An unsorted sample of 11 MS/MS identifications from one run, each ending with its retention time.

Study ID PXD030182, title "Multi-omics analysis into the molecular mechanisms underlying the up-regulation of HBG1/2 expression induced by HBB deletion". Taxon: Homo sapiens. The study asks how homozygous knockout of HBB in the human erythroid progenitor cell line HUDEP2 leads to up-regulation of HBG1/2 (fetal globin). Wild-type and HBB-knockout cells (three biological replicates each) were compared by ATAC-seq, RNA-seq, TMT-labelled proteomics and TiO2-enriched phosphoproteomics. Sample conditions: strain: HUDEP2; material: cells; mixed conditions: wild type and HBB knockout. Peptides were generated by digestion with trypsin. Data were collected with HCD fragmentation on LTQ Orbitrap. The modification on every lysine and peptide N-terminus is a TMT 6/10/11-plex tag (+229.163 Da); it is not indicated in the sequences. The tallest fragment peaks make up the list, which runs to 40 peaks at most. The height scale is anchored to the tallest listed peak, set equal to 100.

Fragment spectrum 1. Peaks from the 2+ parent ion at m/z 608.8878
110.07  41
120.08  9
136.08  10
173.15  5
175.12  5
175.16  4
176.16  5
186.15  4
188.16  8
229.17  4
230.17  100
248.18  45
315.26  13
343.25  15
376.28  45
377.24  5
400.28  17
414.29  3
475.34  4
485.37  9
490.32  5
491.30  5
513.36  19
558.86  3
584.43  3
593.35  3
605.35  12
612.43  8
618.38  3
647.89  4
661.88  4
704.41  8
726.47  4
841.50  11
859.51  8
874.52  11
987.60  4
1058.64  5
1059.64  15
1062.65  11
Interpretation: LGLVNDK, 99%
Fragment assignments:
- 376.28: y1
- 491.30: y2
- 605.35: y3
- 704.41: y4
- 874.52: y6
- 343.25: b1
- 400.28: b2
- 513.36: b3
- 612.43: b4
- 726.47: b5
- 841.50: b6
- 315.26: a1
- 485.37: a3
- 584.43: a4
- 230.17: tag ion
RT: 69.6 min

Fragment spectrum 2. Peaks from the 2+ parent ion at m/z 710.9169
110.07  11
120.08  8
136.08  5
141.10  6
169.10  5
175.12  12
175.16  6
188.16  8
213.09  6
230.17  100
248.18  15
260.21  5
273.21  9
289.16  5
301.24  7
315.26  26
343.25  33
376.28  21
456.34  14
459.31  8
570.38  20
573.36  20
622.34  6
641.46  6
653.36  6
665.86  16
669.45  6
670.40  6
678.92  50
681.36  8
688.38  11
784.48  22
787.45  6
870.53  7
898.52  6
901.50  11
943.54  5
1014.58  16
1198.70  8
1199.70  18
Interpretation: ILNVDNM[Oxidation]K, 99%
Fragment assignments:
- 376.28: y1
- 343.25: b1
- 456.34: b2
- 570.38: b3
- 669.45: b4
- 784.48: b5
- 898.52: b6
- 459.31: y2-CH4SO
- 573.36: y3-CH4SO
- 688.38: y4-CH4SO
- 787.45: y5-CH4SO
- 901.50: y6-CH4SO
- 1014.58: y7-CH4SO
- 315.26: a1
- 641.46: a4
- 870.53: a6
- 678.92: prec-CH4SO++
- 230.17: tag ion
RT: 68.5 min

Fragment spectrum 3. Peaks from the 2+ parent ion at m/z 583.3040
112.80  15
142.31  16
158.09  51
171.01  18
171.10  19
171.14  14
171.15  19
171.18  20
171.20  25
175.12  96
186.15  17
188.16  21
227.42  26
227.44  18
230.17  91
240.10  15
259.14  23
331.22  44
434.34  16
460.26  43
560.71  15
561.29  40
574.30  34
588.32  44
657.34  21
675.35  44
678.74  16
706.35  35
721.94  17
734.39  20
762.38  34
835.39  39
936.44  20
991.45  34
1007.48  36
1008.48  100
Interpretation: TEQSSQTR, 99%
Fragment assignments:
- 175.12: y1
- 706.35: y6
- 835.39: y7
- 331.22: b1
- 460.26: b2
- 588.32: b3
- 675.35: b4
- 762.38: b5
- 158.09: y1-NH3
- 259.14: y2-NH3
- 657.34: b4-H2O
- 734.39: a5
- 574.30: prec-H2O++
- 230.17: tag ion
RT: 11.8 min

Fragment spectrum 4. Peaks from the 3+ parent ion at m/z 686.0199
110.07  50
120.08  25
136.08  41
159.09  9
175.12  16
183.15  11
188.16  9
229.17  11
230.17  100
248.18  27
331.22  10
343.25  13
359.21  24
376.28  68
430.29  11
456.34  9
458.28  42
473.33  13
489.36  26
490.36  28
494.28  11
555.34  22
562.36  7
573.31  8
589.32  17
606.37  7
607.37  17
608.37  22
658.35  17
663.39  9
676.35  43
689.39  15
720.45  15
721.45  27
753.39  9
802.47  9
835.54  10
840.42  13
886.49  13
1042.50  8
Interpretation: EVMSPLQAMSSYTVAGR, 99%
Fragment assignments:
- 175.12: y1
- 753.39: y7
- 840.42: y8
- 1042.50: y10
- 359.21: b1
- 458.28: b2
- 589.32: b3
- 676.35: b4
- 886.49: b6
- 658.35: b4-H2O
- 331.22: a1
- 430.29: a2
- 136.08: Imm-Y
- 230.17: tag ion
RT: 103.0 min

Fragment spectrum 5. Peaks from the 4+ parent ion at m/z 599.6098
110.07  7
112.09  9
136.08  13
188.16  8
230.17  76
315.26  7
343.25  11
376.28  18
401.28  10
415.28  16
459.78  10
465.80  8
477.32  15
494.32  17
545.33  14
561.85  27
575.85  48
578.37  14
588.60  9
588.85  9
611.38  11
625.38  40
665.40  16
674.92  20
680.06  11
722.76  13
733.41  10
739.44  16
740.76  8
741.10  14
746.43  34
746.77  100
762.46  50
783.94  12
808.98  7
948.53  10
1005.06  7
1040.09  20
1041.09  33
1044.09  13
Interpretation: LKETGYVVERPSTTK, 99%
Fragment assignments:
- 376.28: y1
- 477.32: y2
- 578.37: y3
- 665.40: y4
- 762.46: y5
- 459.78: y6++
- 733.41: y11++
- 783.94: y12++
- 343.25: b1
- 415.28: b3++
- 465.80: b4++
- 494.32: b5++
- 575.85: b6++
- 625.38: b7++
- 674.92: b8++
- 739.44: b9++
- 545.33: b10+++
- 808.98: b10-NH3++
- 315.26: a1
- 112.09: Imm-R-NH3
- 136.08: Imm-Y
- 230.17: tag ion
RT: 60.4 min

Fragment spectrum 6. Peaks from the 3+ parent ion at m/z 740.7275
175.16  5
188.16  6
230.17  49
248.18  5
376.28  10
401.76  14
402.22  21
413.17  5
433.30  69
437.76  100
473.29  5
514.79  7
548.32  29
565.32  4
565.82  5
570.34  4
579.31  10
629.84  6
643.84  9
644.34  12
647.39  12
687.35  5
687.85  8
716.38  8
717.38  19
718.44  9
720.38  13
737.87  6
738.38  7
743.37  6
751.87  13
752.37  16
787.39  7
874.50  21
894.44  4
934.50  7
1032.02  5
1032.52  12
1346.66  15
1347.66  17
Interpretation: GDKDPGEESEAVDGK, 99%
Fragment assignments:
- 376.28: y1
- 433.30: y2
- 548.32: y3
- 647.39: y4
- 718.44: y5
- 934.50: y7
- 1346.66: y11
- 402.22: b2
- 874.50: b4
- 437.76: b4++
- 514.79: b6++
- 579.31: b7++
- 643.84: b8++
- 687.35: b9++
- 751.87: b10++
- 787.39: b11++
- 894.44: b13++
- 413.17: int(PGEE)
- 473.29: int(DK)
- 570.34: int(KDP)
- 230.17: tag ion
- 644.34: b8++ isotope
- 687.85: b9++ isotope
- 752.37: b10++ isotope
- 1347.66: y11 isotope
RT: 47.5 min

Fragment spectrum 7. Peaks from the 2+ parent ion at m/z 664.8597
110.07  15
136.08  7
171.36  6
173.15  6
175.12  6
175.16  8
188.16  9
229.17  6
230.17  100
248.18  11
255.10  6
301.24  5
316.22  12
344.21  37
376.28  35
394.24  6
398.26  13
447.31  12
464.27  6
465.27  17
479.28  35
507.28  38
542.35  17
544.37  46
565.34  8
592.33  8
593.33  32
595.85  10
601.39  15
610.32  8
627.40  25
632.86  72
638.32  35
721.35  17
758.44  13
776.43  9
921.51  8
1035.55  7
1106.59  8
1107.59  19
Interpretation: NYMM[Oxidation]PAK, 95%
Fragment assignments:
- 376.28: y1
- 447.31: y2
- 544.37: y3
- 344.21: b1
- 507.28: b2
- 638.32: b3
- 627.40: y4-CH4SO
- 758.44: y5-CH4SO
- 921.51: y6-CH4SO
- 721.35: b4-CH4SO
- 316.22: a1
- 479.28: a2
- 610.32: a3
- 632.86: prec-CH4SO++
- 136.08: Imm-Y
- 230.17: tag ion
RT: 52.1 min

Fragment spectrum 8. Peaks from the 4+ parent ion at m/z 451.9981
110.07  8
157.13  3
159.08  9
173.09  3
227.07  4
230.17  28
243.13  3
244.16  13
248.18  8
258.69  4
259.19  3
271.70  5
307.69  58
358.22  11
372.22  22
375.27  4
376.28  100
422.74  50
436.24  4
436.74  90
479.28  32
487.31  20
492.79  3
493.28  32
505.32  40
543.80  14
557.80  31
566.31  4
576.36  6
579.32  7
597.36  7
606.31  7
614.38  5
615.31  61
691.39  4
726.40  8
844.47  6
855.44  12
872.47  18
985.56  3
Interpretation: RLDEELEDAEK, 99%
Fragment assignments:
- 376.28: y1
- 505.32: y2
- 576.36: y3
- 691.39: y4
- 614.38: b3
- 307.69: b3++
- 372.22: b4++
- 872.47: b5
- 436.74: b5++
- 985.56: b6
- 493.28: b6++
- 557.80: b7++
- 615.31: b8++
- 487.31: y2-H2O
- 244.16: y2-H2O++
- 597.36: b3-NH3
- 726.40: b4-NH3
- 855.44: b5-NH3
- 606.31: b8-H2O++
- 844.47: a5
- 243.13: int(EL)
- 230.17: tag ion
RT: 63.5 min

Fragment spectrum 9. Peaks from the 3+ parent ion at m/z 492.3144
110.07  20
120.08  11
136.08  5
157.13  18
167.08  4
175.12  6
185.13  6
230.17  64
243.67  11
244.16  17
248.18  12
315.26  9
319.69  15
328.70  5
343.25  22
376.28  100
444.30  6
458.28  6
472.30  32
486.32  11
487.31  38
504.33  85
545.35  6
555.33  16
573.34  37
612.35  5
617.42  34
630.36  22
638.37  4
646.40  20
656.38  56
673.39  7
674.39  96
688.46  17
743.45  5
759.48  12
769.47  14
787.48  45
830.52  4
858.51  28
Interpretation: LETTLALQK, 99%
Fragment assignments:
- 376.28: y1
- 504.33: y2
- 617.42: y3
- 688.46: y4
- 343.25: b1
- 472.30: b2
- 573.34: b3
- 674.39: b4
- 787.48: b5
- 858.51: b6
- 486.32: y2-H2O
- 487.31: y2-NH3
- 244.16: y2-NH3++
- 555.33: b3-H2O
- 656.38: b4-H2O
- 769.47: b5-H2O
- 315.26: a1
- 444.30: a2
- 545.35: a3
- 646.40: a4
- 759.48: a5
- 830.52: a6
- 157.13: int(LA-CO)
- 185.13: int(LA)
- 230.17: tag ion
RT: 85.8 min

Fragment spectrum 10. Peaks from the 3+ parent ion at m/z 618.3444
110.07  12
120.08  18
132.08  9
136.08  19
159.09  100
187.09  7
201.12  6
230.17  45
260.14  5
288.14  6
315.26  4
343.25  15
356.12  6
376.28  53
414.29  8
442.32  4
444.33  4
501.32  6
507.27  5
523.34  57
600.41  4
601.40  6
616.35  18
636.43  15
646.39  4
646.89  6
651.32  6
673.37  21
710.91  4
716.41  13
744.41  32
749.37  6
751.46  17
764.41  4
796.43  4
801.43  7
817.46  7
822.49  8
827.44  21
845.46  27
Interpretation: LASDGATWADIFK, 99%
Fragment assignments:
- 376.28: y1
- 523.34: y2
- 636.43: y3
- 751.46: y4
- 822.49: y5
- 343.25: b1
- 414.29: b2
- 501.32: b3
- 616.35: b4
- 673.37: b5
- 744.41: b6
- 845.46: b7
- 827.44: b7-H2O
- 315.26: a1
- 716.41: a6
- 817.46: a7
- 260.14: int(TW-CO)
- 288.14: int(TW)
- 120.08: Imm-F
- 159.09: Imm-W
- 230.17: tag ion
RT: 113.1 min

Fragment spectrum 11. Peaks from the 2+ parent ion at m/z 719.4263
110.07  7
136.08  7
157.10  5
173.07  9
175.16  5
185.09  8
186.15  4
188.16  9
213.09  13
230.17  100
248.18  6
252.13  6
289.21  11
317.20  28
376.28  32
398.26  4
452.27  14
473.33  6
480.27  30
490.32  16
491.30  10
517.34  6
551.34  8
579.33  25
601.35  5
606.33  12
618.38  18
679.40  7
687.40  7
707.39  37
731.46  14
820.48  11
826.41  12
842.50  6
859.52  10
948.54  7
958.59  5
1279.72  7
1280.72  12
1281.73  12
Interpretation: SYVQIQNK, 99%
Fragment assignments:
- 376.28: y1
- 490.32: y2
- 618.38: y3
- 731.46: y4
- 859.52: y5
- 958.59: y6
- 317.20: b1
- 480.27: b2
- 579.33: b3
- 707.39: b4
- 820.48: b5
- 948.54: b6
- 601.35: y3-NH3
- 842.50: y5-NH3
- 289.21: a1
- 452.27: a2
- 551.34: a3
- 679.40: a4
- 136.08: Imm-Y
- 230.17: tag ion
RT: 58.4 min